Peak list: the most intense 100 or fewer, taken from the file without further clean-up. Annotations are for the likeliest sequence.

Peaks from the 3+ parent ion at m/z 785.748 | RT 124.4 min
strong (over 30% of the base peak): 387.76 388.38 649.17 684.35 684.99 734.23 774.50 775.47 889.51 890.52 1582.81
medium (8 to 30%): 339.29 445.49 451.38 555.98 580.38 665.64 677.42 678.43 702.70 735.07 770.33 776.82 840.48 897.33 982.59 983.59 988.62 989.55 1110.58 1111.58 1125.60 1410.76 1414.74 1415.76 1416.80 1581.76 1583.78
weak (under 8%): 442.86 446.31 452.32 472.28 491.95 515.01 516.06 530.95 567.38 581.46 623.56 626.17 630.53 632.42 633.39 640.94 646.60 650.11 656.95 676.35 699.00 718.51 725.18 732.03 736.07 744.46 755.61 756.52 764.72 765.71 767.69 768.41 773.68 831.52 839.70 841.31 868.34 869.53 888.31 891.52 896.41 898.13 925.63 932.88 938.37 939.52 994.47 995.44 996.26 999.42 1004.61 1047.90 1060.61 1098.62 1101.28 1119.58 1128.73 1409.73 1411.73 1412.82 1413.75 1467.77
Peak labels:
451.38: y1
580.38: y2
677.42: y3
339.29: y3²⁺
774.50: y4
387.76: y4²⁺
889.51: y5
445.49: y5²⁺
988.62: y6
623.56: y8²⁺
869.53: b4
982.59: b5
1110.58: b6
555.98: b6²⁺
649.17: b7²⁺
684.35: b8²⁺
734.23: b9²⁺
1581.76: b10
452.32: y1 13C
678.43: y3 13C
775.47: y4 13C
890.52: y5 13C
Possible sequences:
#1 (+304.21)-EFC(+57.02)QLQWAVDPPEK(+304.21) (prob. 0.99)
Modifications: a TMTpro tag on the N-terminus, carbamidomethylation on C3 and a TMTpro tag on K14; Chemical formula: C95[13C]14H165N21[15N]4O30S; Theoretical neutral mass: 2354.2226 Da; Share of listed intensity explained: 50%; Cleavages seen: 10 of 13; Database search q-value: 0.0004; From protein: Up-regulator of cell proliferation (URGCP, Q8TCY9); Protein positions: 510-523; Taxon: Homo sapiens; Measured neutral mass: 2354.222 Da; Residues whose order the peaks leave open: E1-Q4

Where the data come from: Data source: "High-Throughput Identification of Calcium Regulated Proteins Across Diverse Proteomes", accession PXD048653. Sampled organism(s): Homo sapiens. Experimental condition: strain: HEK293T; material: cell lysate, soluble fraction after heating; treatment: thermal gradient 42-62 °C (PISA); fraction: 3. Peptides were produced with trypsin as the protease. The instrument was Orbitrap Eclipse, and the fragmentation method was CID. Expect fragment mass errors of up to 0.5 m/z.